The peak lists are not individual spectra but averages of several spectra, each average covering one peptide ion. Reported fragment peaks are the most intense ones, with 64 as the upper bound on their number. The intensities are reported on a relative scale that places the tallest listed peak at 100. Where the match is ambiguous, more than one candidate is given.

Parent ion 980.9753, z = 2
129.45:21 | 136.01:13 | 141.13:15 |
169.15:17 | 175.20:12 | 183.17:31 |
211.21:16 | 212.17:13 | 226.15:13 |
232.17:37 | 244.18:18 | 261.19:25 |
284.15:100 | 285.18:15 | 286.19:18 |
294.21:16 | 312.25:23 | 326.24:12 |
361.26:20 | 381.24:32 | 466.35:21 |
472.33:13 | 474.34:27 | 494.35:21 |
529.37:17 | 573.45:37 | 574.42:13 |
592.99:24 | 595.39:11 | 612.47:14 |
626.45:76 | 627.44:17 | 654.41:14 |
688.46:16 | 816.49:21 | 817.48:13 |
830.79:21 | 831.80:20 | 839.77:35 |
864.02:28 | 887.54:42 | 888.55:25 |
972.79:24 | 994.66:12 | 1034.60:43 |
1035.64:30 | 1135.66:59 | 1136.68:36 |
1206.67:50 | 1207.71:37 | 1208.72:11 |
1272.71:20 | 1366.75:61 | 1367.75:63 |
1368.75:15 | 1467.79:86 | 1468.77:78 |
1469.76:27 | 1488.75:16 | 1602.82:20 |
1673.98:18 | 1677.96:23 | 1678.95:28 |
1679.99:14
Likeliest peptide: PADPITC[Carbamidomethyl]ATFAQDVIEGR 0.99
Modified residues: carbamidomethylation on C7 | Chemical formula: C84H133N23O29S | Cleavages seen: 16 of 17 | Stretches of unproven order: P1-A2
Fragment annotation:
a2: 141.13
b2: 169.15
y1: 175.20
y2: 232.17
b3: 284.15
y3: 361.26
b4: 381.24
a5: 466.35
y4: 474.34
b5: 494.35
y5: 573.45
y5 13C: 574.42
b6: 595.39
y6: 688.46
y7: 816.49
y7 13C: 817.48
y15++: 839.77
y8: 887.54
y8 13C: 888.55
y9: 1034.60
y9 13C: 1035.64
y10: 1135.66
y10 13C: 1136.68
y11: 1206.67
y11 13C: 1207.71
y12: 1366.75
y12 13C: 1367.75
y13: 1467.79
y13 13C: 1468.77
y15: 1677.96
y15 13C: 1678.95

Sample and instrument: In terms of species, the sample is from Zea mays. The method of fragmentation was HCD. Low-resolution MS/MS; allow 0.5 m/z on fragment masses.